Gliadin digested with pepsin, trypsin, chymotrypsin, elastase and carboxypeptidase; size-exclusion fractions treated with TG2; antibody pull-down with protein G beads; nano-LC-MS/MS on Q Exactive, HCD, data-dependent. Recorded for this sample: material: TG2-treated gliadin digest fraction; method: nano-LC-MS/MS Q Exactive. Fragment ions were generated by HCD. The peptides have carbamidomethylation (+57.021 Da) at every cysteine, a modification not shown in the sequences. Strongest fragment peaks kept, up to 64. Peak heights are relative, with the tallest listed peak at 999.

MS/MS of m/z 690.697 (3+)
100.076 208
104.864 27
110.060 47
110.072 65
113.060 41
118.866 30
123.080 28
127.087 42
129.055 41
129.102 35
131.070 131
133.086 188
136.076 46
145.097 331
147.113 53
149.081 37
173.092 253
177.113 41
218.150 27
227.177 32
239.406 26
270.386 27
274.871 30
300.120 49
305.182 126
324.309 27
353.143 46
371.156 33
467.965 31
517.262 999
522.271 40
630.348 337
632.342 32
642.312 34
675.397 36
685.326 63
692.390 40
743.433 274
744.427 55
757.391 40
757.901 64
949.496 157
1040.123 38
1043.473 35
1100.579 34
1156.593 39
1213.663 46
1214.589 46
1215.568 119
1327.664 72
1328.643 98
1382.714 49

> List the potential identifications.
{"ATN(+0.98)GVIHYIDELLIPDSAK": "99%"}

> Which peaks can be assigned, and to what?
110.072  Imm-H
129.102  y1-H2O
136.076  Imm-Y
145.097  a2
147.113  y1
173.092  b2
218.150  y2
227.177  int. LL
300.120  int. PDS
305.182  y3
371.156  int. PDSA
517.262  y5
630.348  y6
743.433  y7
757.391  y13++
949.496  y17++
1100.579  y10
1213.663  y11
1214.589  b11
1327.664  b12

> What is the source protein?
Transforming growth factor-beta-induced protein ig-h3 (TGFBI, Q15582), residues 359 to 377.

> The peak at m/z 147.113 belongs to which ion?
The ion at m/z 147.113 is y1, corresponding to the last residue (K), charge 1+.

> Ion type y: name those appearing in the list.
y1, y2, y3, y5, y6, y7, y10, y11, y13 and y17.

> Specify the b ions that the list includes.
b2, b11 and b12.